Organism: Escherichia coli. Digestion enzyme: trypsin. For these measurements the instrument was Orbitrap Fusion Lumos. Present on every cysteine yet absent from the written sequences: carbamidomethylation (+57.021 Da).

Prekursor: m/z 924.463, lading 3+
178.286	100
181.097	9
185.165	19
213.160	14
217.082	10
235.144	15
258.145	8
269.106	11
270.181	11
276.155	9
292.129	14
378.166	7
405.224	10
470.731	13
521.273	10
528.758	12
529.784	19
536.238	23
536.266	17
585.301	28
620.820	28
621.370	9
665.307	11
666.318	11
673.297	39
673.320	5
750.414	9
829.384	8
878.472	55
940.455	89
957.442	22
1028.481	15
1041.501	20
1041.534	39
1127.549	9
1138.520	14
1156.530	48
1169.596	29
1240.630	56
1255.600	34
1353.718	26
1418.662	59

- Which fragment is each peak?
  y2+ 276.155 | y4+ 536.238 | y5+ 673.297 | y8+ 940.455 | y8++ 470.731 | y9+ 1041.501 | y10+ 1156.530 | y11+ 1255.600 | y12+ 1418.662 | b2+ 213.160 | b3+ 270.181 | b6+ 621.370 | b7+ 750.414 | b9+ 878.472 | b10+ 1041.534 | b10++ 521.273 | b11+ 1169.596 | b11++ 585.301 | b12+ 1240.630 | b12++ 620.820 | b13+ 1353.718 | y2-H2O+ 258.145 | y10-H2O+ 1138.520 | a2+ 185.165 | internal DT 217.082 | internal HM 269.106 | internal YQ 292.129 | internal YVD 378.166 | internal PGLH 405.224 | internal PGLHM 536.266 | internal PGLHME 665.307

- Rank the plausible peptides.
  1. IVGIHTEGAYQAIYVDTPGLHMEEK (confident)

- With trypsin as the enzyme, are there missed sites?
  No site was missed.

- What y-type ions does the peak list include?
  y2, y4, y5, y8, y9, y10, y11 and y12.